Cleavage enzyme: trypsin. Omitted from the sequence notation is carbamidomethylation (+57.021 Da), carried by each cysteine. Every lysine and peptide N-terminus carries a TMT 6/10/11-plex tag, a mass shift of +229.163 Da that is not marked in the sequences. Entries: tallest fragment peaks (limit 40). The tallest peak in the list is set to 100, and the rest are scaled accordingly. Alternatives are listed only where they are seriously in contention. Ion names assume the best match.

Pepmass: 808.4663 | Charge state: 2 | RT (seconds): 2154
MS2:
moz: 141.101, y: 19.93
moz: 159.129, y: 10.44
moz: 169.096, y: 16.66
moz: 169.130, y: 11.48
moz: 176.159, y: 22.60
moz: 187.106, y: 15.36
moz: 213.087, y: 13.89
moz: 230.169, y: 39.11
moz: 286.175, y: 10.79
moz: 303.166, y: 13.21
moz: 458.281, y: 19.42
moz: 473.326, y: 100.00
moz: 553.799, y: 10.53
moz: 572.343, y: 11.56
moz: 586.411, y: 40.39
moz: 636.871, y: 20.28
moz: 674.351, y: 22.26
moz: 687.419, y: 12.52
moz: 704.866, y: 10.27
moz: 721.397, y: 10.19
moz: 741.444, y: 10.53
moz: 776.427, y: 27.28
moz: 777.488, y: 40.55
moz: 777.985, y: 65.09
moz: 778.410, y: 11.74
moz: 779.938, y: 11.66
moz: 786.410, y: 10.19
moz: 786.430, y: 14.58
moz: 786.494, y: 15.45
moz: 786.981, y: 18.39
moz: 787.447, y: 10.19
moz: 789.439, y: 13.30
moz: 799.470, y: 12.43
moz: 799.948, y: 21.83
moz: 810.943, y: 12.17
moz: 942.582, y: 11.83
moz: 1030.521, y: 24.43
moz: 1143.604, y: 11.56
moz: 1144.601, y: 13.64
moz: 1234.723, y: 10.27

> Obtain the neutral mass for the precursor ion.
Evaluating 2 × (m/z − 1.00728) gives 1614.918 Da.

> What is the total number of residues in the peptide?
The peptide has 10 residues.

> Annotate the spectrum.
473.326 is y_2 +PK, 586.411 is y_3 +L, 942.582 is y_6 +LNE, 458.281 is b_2 +VE, 674.351 is b_4 +SE, 787.447 is b_5 +L, 1030.521 is b_7 +NE, 1143.604 is b_8 +L, 799.470 is p-H2O++, 799.948 is p-NH3++, 230.169 is whole tag, 1144.601 is b_8 M+1

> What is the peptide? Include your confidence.
VESELNELPK - 99%

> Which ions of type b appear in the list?
b2, b4, b5, b7 and b8.

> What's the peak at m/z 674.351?
At m/z 674.351: b_4, corresponding to the first 4 residues (VESE), charge 1+.